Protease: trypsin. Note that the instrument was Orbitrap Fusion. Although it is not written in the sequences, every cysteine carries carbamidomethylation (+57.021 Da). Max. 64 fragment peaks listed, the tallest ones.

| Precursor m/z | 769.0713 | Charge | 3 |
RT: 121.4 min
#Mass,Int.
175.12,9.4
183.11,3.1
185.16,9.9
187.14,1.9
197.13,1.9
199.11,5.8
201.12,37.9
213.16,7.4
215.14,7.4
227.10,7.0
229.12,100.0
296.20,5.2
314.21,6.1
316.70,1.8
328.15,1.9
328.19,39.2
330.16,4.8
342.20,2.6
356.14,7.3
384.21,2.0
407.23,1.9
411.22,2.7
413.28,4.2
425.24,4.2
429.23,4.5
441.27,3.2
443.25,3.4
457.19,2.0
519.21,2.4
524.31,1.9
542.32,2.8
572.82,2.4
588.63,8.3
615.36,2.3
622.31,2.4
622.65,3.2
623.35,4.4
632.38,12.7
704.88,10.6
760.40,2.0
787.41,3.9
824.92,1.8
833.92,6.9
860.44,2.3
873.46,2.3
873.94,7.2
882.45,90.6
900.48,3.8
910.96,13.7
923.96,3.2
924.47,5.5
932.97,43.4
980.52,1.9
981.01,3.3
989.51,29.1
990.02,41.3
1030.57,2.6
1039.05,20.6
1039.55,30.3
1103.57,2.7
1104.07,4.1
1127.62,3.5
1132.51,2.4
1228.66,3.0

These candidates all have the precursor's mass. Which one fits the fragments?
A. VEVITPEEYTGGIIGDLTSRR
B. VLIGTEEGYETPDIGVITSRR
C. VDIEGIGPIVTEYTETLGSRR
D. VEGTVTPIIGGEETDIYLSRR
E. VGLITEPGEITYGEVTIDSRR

A; VEVITPEEYTGGIIGDLTSRR.

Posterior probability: 0.99
Identified fragments:
m/z 229.12: b2+
m/z 882.45: y16++
m/z 932.97: y17++
m/z 990.02: y18++ isotope
m/z 328.19: b3+
m/z 201.12: a2+
m/z 1039.55: y19++ isotope
m/z 989.51: y18++
m/z 1039.05: y19++
m/z 632.38: y5+
m/z 704.88: y13++
m/z 185.16: internal VI-CO
m/z 175.12: y1+
m/z 213.16: internal VI
m/z 215.14: internal IT
m/z 356.14: internal PEE
m/z 873.94: y16-NH3++
m/z 227.10: internal PE
m/z 833.92: y15++
m/z 314.21: internal VIT
m/z 199.11: internal TP
m/z 924.47: y17-NH3++
m/z 296.20: internal VIT-H2O
m/z 330.16: internal DLT
m/z 623.35: y12++
m/z 413.28: a4+
m/z 1104.07: y20++ isotope
m/z 787.41: y7-NH3+
m/z 900.48: y8-NH3+
m/z 1127.62: y11-NH3+
m/z 443.25: internal EVIT
m/z 981.01: y18-NH3++
m/z 441.27: b4+
m/z 923.96: y17-H2O++
m/z 1228.66: y12-NH3+
m/z 542.32: b5+
m/z 1103.57: y20++
m/z 342.20: internal EVI
m/z 519.21: internal PEEY
m/z 572.82: y11++
m/z 615.36: y5-NH3+
m/z 457.19: internal TPEE
m/z 197.13: internal IT-H2O
m/z 980.52: y18-H2O++
m/z 524.31: b5-H2O+
m/z 187.14: internal IT-CO
m/z 824.92: y15-H2O++
m/z 316.70: y5++